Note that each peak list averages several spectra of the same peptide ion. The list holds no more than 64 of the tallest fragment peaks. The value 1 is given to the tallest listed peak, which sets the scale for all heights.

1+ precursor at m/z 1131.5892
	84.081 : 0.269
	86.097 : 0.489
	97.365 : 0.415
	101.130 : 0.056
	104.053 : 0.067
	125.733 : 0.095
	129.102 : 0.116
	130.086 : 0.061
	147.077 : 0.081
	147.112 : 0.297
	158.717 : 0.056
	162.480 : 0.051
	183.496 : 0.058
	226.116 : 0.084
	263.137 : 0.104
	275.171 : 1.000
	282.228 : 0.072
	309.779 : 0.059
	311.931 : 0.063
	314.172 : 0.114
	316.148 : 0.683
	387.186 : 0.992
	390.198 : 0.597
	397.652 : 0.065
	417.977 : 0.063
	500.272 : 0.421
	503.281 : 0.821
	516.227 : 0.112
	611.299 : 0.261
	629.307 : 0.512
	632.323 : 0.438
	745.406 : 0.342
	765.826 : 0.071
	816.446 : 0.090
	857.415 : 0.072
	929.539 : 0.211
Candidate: SDLALELDGAK
Estimated confidence: 99%
Elemental formula: C48H82N12O19
Calculated mass: 1130.5819 Da
Matched intensity: 80%
Protein match: Bacterioferritin (bfr, P0ABD3)
Protein positions: 89-99
Organism: Escherichia coli
Order not fixed by the main ion series: S1-L3, G9-A10
Labelled peaks:
- 84.081: imm. K-NH3
- 86.097: imm. L/I
- 129.102: y1-H2O
- 147.112: y1
- 275.171: y3
- 314.172: int ALE
- 316.148: b3
- 387.186: b4
- 390.198: y4
- 500.272: b5
- 503.281: y5
- 611.299: b6-H2O
- 629.307: b6
- 632.323: y6
- 745.406: y7
- 816.446: y8
- 857.415: b8

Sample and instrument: Organism: Escherichia coli. The method of fragmentation was HCD.